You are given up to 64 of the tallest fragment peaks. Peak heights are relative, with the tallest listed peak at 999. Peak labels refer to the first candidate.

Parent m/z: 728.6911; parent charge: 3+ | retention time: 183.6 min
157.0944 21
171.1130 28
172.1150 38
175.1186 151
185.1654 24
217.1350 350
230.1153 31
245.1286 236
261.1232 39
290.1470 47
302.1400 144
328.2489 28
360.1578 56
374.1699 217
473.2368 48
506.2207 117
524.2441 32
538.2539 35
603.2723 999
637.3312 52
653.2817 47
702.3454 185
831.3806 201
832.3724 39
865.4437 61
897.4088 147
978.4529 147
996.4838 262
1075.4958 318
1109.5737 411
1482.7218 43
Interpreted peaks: y1 (175.12); y2 (290.15); y4 (506.22); y5 (603.27); y5 2+ (302.14); y6 (702.35); y7 (831.38); y8 (978.45); y9 (1075.50); y9 2+ (538.25); b2 (245.13); b3 (360.16); b4 (473.24); b8 (897.41); b9 (996.48); b10 (1109.57); b13 (1482.72); a2 (217.14); int(LG) (171.11); int(PFE) (374.17)
ID: MLDLGTHEVLPFEVPSEDR 99%
PTMs: none | Elemental formula: C96H150N24O32S | Theoretical neutral mass: 2183.0569 Da | Matched intensity: 91% | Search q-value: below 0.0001

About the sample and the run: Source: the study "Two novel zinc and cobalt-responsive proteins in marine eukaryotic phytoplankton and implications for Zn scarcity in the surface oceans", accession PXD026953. Experimental condition: organism: Thalassiosira pseudonana; strain: CCMP1335; material: whole cells; treatment: zinc added (no cobalt); time: log phase; medium: EDTA-buffered trace metal seawater medium. Enzyme used for proteolysis: trypsin. Instrument: Q Exactive.